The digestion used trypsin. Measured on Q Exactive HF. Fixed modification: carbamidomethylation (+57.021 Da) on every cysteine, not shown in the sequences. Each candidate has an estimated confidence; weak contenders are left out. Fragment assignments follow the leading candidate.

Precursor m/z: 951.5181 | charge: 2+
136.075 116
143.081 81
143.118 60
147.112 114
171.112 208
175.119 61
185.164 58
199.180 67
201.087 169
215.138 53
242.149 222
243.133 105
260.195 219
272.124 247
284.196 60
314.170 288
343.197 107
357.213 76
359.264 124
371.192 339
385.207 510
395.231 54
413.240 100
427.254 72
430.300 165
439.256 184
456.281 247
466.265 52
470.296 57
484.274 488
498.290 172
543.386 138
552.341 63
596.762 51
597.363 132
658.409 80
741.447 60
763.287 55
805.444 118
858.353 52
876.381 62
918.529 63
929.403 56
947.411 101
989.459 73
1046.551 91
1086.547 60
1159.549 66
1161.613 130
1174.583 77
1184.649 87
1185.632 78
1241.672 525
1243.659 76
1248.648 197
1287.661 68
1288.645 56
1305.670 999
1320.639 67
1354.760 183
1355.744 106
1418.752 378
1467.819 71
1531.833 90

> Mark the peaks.
y1 +K 147.112; y2 +L 260.195; y3 +V 359.264; y4 +A 430.300; y5 +L 543.386; y6 +D 658.409; y7 +M(+15.99) 805.444; y8 +L 918.529; y10 +DQ 1161.613; y11 +S 1248.648; y12 +G 1305.670; y13 +I 1418.752; y14 +L 1531.833; b2 +VA 171.112; b3 +A 242.149; b4 +E 371.192; b5 +L 484.274; b6 +I 597.363; y7-CH4SO 741.447; y11-CH4SO 1184.649; y12-CH4SO 1241.672; y12-H2O 1287.661; y12-NH3 1288.645; y13-CH4SO 1354.760; b5-H2O 466.265; a2 143.118; a4 343.197; a5 456.281; int(AA) 143.081; int(AE) 201.087; int(EL-CO) 215.138; int(EL) 243.133; int(AAE) 272.124; int(LIG) 284.196; int(AEL) 314.170; int(AAEL) 385.207; int(ELIG) 413.240; int(AELI) 427.254

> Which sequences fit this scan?
VAAELIGSDQLM(+15.99)DLAVLK
Match confidence: very high
Next best: none found

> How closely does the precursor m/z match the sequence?
Computed m/z 951.5163, giving +1.9 ppm error.